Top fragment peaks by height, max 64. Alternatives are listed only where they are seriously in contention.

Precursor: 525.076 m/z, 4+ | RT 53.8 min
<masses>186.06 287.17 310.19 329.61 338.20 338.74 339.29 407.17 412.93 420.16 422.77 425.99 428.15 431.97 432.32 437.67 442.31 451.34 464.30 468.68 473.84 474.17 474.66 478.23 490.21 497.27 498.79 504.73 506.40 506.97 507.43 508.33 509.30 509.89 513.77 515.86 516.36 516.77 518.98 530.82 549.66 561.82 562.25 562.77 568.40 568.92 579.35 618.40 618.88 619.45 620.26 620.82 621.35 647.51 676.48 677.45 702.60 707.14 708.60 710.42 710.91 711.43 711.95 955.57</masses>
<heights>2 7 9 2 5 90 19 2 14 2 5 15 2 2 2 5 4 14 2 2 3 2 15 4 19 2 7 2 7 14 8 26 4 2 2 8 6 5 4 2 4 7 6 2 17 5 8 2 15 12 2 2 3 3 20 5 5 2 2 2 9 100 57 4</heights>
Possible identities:
1. (tmtpro)-K(tmtpro)VAEVTGQPAGK(tmtpro) (prob. 0.99)
Molecular formula: C75[13C]21H164N18[15N]6O26
Calculated monoisotopic mass: 2096.2775 Da
Explained intensity: 50%
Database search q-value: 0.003
From protein: AAA ATPase forming ring-shaped complexes (arc, A0A291Q4L0)
Residues: 293-304
Organism: Streptomyces formicae
Peak labels:
338.74 → y4^2
451.34 → y1
490.21 → y2-H2O
508.33 → y2
509.30 → y2 13C
568.40 → b5^2
579.35 → y3
618.88 → b6^2
647.51 → b7^2
676.48 → y4
677.45 → y4 13C
711.43 → b8^2

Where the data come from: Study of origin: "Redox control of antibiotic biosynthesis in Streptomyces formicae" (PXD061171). The analysed material came from Streptomyces formicae. Conditions of this sample: material: whole-cell biomass; medium: SFM agar; time: 5 days growth. Protease: trypsin. How were the spectra acquired? On Orbitrap Eclipse, using CID. Fragments were measured at unit resolution, so match them within 0.5 m/z.